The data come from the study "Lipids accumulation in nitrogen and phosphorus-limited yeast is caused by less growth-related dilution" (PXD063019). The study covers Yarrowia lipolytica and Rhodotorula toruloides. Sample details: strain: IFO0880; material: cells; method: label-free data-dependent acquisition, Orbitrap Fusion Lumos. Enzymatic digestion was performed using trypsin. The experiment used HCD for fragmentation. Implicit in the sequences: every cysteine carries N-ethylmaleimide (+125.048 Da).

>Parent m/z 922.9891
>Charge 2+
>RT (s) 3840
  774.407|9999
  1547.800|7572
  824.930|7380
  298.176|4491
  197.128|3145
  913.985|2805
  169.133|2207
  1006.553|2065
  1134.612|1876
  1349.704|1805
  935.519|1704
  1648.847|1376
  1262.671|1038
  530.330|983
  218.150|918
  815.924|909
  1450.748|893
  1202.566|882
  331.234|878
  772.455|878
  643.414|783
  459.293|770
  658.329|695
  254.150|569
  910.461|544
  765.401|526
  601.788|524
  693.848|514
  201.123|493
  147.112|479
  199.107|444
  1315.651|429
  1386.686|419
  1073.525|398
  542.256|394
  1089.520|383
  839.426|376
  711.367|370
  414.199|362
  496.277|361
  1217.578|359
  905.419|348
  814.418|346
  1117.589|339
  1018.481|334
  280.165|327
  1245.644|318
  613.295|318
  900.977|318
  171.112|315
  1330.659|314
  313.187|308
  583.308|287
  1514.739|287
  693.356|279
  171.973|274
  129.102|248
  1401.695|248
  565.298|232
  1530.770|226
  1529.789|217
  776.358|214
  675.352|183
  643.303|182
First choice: PVTPTSQQAYELAQLAK - very strong
Mass error: -2.3 ppm
Bond coverage: 15 of 16
Labelled peaks:
  147.112 y1 +K
  218.150 y2 +A
  331.234 y3 +L
  459.293 y4 +Q
  530.330 y5 +A
  643.414 y6 +L
  772.455 y7 +E
  935.519 y8 +Y
  1006.553 y9 +A
  1134.612 y10 +Q
  1262.671 y11 +Q
  1349.704 y12 +S
  675.352 y12++
  1450.748 y13 +T
  1547.800 y14 +P
  774.407 y14++
  1648.847 y15 +T
  824.930 y15++
  197.128 b2 +PV
  298.176 b3 +T
  496.277 b5 +PT
  583.308 b6 +S
  711.367 b7 +Q
  839.426 b8 +Q
  910.461 b9 +A
  1073.525 b10 +Y
  1202.566 b11 +E
  1315.651 b12 +L
  1386.686 b13 +A
  1514.739 b14 +Q
  129.102 y1-H2O
  201.123 y2-NH3
  1117.589 y10-NH3
  1245.644 y11-NH3
  1529.789 y14-H2O
  1530.770 y14-NH3
  765.401 y14-H2O++
  815.924 y15-H2O++
  280.165 b3-H2O
  565.298 b6-H2O
  693.356 b7-H2O
  169.133 a2
  913.985 prec-H2O++
  171.112 int. TP-CO
  199.107 int. TP
  313.187 int. LAQ
  414.199 int. PTSQ
  542.256 int. PTSQQ
  613.295 int. PTSQQA